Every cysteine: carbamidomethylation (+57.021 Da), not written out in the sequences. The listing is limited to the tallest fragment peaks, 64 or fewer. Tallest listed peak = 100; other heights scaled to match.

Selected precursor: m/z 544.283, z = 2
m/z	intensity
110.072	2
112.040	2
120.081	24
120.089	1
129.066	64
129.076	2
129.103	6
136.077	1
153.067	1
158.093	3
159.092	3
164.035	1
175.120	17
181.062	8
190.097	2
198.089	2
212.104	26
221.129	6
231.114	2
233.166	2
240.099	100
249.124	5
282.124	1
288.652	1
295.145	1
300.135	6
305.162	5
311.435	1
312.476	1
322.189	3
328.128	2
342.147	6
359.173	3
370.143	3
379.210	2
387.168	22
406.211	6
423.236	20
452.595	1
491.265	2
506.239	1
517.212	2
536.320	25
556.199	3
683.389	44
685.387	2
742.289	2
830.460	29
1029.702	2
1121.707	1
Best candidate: [Acetyl]-SQFFITFR (99%)
Modifications: acetylation on the N-terminus | Elemental formula: C53H74N12O13 | Monoisotopic mass: 1086.5498 Da | Cleavages seen: 6 of 7 | Protein match: RING-type E3 ubiquitin-protein ligase PPIL2 (PPIL2, Q13356) | Taxon: Homo sapiens
Identified fragments:
m/z 120.081: imm. F
m/z 158.093: y1-17
m/z 175.120: y1
m/z 221.129: int(TF-28)
m/z 231.114: int(TF-18)
m/z 240.099: b2-18
m/z 249.124: int(TF)
m/z 295.145: int(FF)
m/z 305.162: y2-17
m/z 322.189: y2
m/z 387.168: b3-18
m/z 406.211: y3-17
m/z 423.236: y3
m/z 536.320: y4
m/z 683.389: y5
m/z 830.460: y6

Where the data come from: The sample analysed here came from Homo sapiens. Cleavage enzyme: trypsin. Method used for fragmentation: HCD.